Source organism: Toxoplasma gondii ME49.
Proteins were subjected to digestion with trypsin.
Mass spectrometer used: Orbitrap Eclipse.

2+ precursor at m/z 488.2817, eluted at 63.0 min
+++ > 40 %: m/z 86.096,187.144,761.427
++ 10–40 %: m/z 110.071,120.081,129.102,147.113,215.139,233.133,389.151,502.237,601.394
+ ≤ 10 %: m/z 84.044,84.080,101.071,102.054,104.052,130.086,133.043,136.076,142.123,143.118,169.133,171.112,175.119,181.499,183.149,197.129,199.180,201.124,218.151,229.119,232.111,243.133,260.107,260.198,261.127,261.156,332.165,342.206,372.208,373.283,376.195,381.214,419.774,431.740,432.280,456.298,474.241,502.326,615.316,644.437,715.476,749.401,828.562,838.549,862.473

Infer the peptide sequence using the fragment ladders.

With m/z 488.2817 and charge 2+, the precursor has a neutral mass of 974.549 Da.

y fragments, read from the C-terminus, starting with one water and one proton (19.018):
y1 147.113: +128.095 = K
y2 260.198: +113.085 = L/I
y3 373.283: +113.085 = L/I
y4 502.326: +129.043 = E
y5 601.394: +99.068 = V
y6 761.427: +160.033 = C(+57.02)
MH+ - last y ion: 214.13 = perhaps L/I + T (order unknown)

The b series goes from the N-terminus, and its starting value is a proton (1.007):
b2 215.139: +214.132 = perhaps L/I + T (order unknown)
b4 474.241: +259.102 = perhaps C(+57.02) + V, or M + Q (order unknown)

That gives {214.132}C(+57.02)VELLK; these steps do not settle the rest. Leu and Ile weigh the same, so both are written L.

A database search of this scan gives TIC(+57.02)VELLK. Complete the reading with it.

The gap of 214.132 is TI, calculated 214.132.
Whole peptide: calculated 974.547 Da, measured 974.549.

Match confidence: 99%
Labelled peaks:
m/z 84.04: imm. E-H2O
m/z 84.08: imm. K-NH3
m/z 86.10: imm. L/I
m/z 102.05: imm. E
m/z 129.10: y1-H2O+
m/z 130.09: y1-NH3+
m/z 133.04: imm. C(cam)
m/z 147.11: y1+
m/z 187.14: a2+
m/z 197.13: b2-H2O+
m/z 201.12: internal VE-CO
m/z 215.14: b2+
m/z 229.12: internal VE
m/z 232.11: internal C(+57.02)V-CO
m/z 243.13: internal EL
m/z 260.11: internal C(+57.02)V
m/z 260.20: y2+
m/z 342.21: internal VEL
m/z 372.21: y6-H2O++
m/z 373.28: y3+
m/z 381.21: y6++
m/z 389.15: internal C(+57.02)VE
m/z 474.24: b4+
m/z 502.24: internal IC(+57.02)VE
m/z 502.33: y4+
m/z 601.39: y5+
m/z 761.43: y6+